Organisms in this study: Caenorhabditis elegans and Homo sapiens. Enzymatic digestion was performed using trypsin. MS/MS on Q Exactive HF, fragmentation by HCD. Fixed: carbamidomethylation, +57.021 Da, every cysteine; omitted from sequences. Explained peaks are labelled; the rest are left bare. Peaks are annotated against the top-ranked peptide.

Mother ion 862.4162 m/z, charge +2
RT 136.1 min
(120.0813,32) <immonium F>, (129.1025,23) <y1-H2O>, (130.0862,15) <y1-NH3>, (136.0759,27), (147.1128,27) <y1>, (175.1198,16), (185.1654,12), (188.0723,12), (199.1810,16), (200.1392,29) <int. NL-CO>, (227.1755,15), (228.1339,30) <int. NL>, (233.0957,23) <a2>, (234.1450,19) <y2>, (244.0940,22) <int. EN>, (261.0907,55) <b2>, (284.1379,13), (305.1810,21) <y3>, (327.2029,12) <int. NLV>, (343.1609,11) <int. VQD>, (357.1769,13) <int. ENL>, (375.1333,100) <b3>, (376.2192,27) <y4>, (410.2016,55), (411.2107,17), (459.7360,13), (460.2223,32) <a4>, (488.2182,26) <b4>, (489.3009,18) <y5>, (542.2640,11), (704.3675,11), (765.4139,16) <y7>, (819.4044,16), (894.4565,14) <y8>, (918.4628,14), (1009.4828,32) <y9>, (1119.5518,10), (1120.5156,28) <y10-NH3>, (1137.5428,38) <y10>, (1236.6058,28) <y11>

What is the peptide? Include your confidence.
MENLVQDEFELAASK
Confidence: very high